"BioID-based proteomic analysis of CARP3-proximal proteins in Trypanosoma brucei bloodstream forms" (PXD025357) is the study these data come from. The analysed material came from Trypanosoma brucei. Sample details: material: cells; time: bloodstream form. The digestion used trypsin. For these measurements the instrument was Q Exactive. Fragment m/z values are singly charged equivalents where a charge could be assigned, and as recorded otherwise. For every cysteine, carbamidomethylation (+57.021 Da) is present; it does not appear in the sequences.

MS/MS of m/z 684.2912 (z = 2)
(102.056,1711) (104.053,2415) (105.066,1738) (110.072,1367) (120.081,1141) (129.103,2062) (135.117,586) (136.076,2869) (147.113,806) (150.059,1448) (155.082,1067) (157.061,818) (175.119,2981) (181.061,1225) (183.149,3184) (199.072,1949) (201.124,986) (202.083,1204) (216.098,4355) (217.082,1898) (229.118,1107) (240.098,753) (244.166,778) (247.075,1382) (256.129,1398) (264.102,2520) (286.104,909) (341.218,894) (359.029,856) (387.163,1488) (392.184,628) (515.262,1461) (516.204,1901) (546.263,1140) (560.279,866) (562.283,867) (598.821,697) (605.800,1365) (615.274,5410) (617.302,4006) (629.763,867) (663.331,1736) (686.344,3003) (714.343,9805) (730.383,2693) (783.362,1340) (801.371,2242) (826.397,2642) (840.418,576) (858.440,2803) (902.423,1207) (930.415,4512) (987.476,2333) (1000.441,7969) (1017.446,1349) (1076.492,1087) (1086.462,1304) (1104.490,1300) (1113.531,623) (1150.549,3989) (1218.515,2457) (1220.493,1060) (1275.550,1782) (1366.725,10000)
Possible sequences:
* RDDEVVSESSNM, near certain
Mods: none; Elemental formula: C52H86N16O25S; Monoisotopic mass: 1366.5671 Da; Mass error: +0.6 ppm; Explained intensity: 36%; Bonds covered: 9 of 11; Protein's organism: Trypanosoma brucei
Fragment ions:
(102.056,1711)(imm E) (104.053,2415)(imm M) (105.066,1738)(n/a) (110.072,1367)(n/a) (120.081,1141)(n/a) (129.103,2062)(n/a) (135.117,586)(n/a) (136.076,2869)(n/a) (147.113,806)(n/a) (150.059,1448)(y1) (155.082,1067)(n/a) (157.061,818)(n/a) (175.119,2981)(n/a) (181.061,1225)(n/a) (183.149,3184)(n/a) (199.072,1949)(n/a) (201.124,986)(n/a) (202.083,1204)(n/a) (216.098,4355)(n/a) (217.082,1898)(n/a) (229.118,1107)(n/a) (240.098,753)(n/a) (244.166,778)(n/a) (247.075,1382)(y2-NH3) (256.129,1398)(n/a) (264.102,2520)(y2) (286.104,909)(n/a) (341.218,894)(n/a) (359.029,856)(n/a) (387.163,1488)(b3) (392.184,628)(b7-H2O^2+) (515.262,1461)(n/a) (516.204,1901)(b4) (546.263,1140)(n/a) (560.279,866)(n/a) (562.283,867)(n/a) (598.821,697)(n/a) (605.800,1365)(n/a) (615.274,5410)(b5) (617.302,4006)(n/a) (629.763,867)(n/a) (663.331,1736)(n/a) (686.344,3003)(a6) (714.343,9805)(b6) (730.383,2693)(n/a) (783.362,1340)(b7-H2O) (801.371,2242)(b7) (826.397,2642)(n/a) (840.418,576)(n/a) (858.440,2803)(n/a) (902.423,1207)(a8) (930.415,4512)(b8) (987.476,2333)(n/a) (1000.441,7969)(n/a) (1017.446,1349)(b9) (1076.492,1087)(a10) (1086.462,1304)(b10-H2O) (1104.490,1300)(b10) (1113.531,623)(n/a) (1150.549,3989)(n/a) (1218.515,2457)(b11) (1220.493,1060)(n/a) (1275.550,1782)(n/a) (1366.725,10000)(n/a)